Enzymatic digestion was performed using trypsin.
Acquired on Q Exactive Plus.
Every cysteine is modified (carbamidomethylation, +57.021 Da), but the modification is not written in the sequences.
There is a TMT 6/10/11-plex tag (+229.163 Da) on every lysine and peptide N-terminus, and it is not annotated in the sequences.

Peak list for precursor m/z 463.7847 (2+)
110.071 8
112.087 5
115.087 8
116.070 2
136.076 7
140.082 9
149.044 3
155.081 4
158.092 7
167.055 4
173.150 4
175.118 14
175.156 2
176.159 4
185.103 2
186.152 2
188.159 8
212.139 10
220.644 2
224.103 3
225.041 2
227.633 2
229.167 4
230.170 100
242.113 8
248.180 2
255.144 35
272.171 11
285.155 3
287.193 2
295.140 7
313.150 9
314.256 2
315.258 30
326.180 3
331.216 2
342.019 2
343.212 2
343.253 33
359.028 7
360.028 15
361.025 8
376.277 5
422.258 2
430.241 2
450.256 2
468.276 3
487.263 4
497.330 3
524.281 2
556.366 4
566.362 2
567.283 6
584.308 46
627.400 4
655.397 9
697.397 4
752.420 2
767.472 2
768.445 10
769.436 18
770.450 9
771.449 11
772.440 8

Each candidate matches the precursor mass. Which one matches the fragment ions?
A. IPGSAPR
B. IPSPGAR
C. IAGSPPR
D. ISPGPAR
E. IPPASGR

The answer is A. Totals of matched b and y ions: 9 for A, 4 for B, 5 for C, 4 for D and 4 for E.

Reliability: firm
Peak assignments: 175.118 -> y1+, 272.171 -> y2+, 343.212 -> y3+, 430.241 -> y4+, 487.263 -> y5+, 584.308 -> y6+, 343.253 -> b1+, 497.330 -> b3+, 655.397 -> b5+, 158.092 -> y1-NH3+, 255.144 -> y2-NH3+, 326.180 -> y3-NH3+, 567.283 -> y6-NH3+, 315.258 -> a1+, 627.400 -> a5+, 224.103 -> int(PGS-H2O), 242.113 -> int(PGS), 313.150 -> int(PGSA), 112.087 -> imm(R-NH3), 230.170 -> tag ion